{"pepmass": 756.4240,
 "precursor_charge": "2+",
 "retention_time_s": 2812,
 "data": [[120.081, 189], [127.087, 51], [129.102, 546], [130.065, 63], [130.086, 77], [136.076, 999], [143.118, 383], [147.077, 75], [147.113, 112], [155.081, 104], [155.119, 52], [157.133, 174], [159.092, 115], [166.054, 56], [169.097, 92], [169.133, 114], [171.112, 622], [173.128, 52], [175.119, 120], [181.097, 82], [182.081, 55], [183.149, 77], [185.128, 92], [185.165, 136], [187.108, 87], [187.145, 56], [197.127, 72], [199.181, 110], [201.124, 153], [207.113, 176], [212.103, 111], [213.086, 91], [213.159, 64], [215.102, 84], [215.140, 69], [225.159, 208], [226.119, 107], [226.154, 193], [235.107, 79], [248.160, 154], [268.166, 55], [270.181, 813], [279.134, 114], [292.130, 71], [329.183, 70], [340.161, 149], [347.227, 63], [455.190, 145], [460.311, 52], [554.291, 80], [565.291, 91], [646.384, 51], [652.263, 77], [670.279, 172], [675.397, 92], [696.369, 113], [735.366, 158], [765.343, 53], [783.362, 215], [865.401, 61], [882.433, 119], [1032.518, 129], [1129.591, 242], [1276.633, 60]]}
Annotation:
- y1-H2O, 129.102
- y1-NH3, 130.086
- a2, 143.118
- y1, 147.113
- b2, 171.112
- int(PGG), 212.103
- y2, 248.160
- int(LPG), 268.166
- b3, 270.181
- int(SQI), 329.183
- int(PGGQ), 340.161
- y3, 347.227
- int(PGGQD), 455.190
- y4, 460.311
- y11 2+, 565.291
- y6, 675.397
- y10, 1032.518
- y11, 1129.591
Ranking:
* GIVLPGGQDSQIVTK, probability 99%
Modifications: none
Elemental formula: C66H114N18O22
Explained intensity: 41%
Neutral mass: 1510.833 Da

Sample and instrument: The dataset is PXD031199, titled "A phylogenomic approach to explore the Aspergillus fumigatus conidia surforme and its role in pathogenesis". Experimental condition: material: conidial surface peptides (trypsin shaving); medium: potato dextrose agar. Proteins were subjected to digestion with trypsin. Analysis was carried out on Q Exactive HF.